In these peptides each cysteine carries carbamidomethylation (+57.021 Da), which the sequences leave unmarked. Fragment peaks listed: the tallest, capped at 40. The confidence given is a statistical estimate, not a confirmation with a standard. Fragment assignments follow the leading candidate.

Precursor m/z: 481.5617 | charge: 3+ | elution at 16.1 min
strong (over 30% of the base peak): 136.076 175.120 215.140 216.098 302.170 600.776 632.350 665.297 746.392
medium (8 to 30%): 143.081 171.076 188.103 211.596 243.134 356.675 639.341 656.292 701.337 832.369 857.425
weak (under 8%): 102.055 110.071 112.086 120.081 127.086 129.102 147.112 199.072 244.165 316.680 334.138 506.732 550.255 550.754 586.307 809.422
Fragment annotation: 175.120 = y1 +R, 302.170 = y5²⁺, 506.732 = y8²⁺ +YMD, 550.255 = y9²⁺ +S, 600.776 = y10²⁺ +T, 665.297 = y11²⁺ +E, 243.134 = b2 +IE, 586.307 = y5-NH3, 701.337 = y6-NH3, 832.369 = y7-NH3, 656.292 = y11-H2O²⁺, 215.140 = a2, 188.103 = TN-CO internal, 216.098 = TN internal, 102.055 = Imm-E, 112.086 = Imm-R-NH3, 136.076 = Imm-Y, 550.754 = y9²⁺ isotope
Top candidate: IETSYMDGTNRR
Confidence: almost certain, 99%
Calculated monoisotopic mass: 1441.6620 Da; Error: +0.9 ppm; Share of listed intensity explained: 60%; Backbone bonds with an ion: 6 of 11; From protein: Nidogen-1 (NID1, P14543); Organism: Homo sapiens; Precursor neutral mass: 1441.663 Da; Order not fixed by the main ion series: Y5-D7, G8-R11

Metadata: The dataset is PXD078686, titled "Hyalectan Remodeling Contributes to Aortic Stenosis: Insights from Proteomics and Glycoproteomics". Source species: Homo sapiens. Sample details: material: aortic valve leaflet; extract: 4 M guanidine hydrochloride extract (core matrisome), deglycosylated. The protein sample was treated with trypsin for digestion. Fragment spectra were generated by HCD and measured on Q Exactive HF.